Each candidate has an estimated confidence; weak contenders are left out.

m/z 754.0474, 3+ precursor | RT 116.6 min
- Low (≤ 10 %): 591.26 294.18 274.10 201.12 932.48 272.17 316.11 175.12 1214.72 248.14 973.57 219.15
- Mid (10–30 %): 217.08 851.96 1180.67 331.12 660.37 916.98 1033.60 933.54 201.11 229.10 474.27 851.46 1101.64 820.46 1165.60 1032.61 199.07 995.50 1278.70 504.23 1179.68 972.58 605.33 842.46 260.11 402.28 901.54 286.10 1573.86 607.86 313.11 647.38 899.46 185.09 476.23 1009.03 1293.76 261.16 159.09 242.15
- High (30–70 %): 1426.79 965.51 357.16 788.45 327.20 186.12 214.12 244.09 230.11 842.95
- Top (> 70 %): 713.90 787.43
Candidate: GGESPMQFPDIEAIKEEVRK (very high)
PTMs: none
Error: -0.1 ppm
Intensity explained: 60%
Bond coverage: 12 of 19
Measured neutral mass: 2259.120 Da
Residues whose order the peaks leave open: G1-E3, P9-D10, I11-E12, V18-K20
Peak assignments: 185.09 = internal-SP, 199.07 = internal-ES-H2O, 201.11 = internal-PM-CO, 217.08 = internal-ES, 229.10 = internal-PM, 244.09 = b3, 260.11 = internal-MQ, 274.10 = internal-GES, 313.11 = b4-H2O, 331.12 = b4, 357.16 = internal-PMQ, 402.28 = y3, 504.23 = internal-PMQF, 607.86 = y10 2+, 660.37 = y5, 713.90 = y12 2+, 787.43 = y13 2+, 788.45 = y6, 842.46 = y14-H2O 2+, 842.95 = y14-NH3 2+, 851.46 = y14 2+, 851.96 = y14 2+ M+1, 901.54 = y7, 916.98 = y15 2+, 965.51 = y16 2+, 972.58 = y8, 1009.03 = y17 2+, 1214.72 = y10, 1426.79 = y12, 1573.86 = y13

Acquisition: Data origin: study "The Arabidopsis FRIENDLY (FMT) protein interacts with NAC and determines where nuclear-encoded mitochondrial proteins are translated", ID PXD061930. Source organism: Arabidopsis thaliana. Conditions of this sample: material: seedlings; time: 8 days growth, 6 h biotin labelling; medium: liquid medium; extract: streptavidin-purified biotinylated proteins, on-bead trypsin digest. The sample was digested using trypsin. The instrument used was Q Exactive Plus.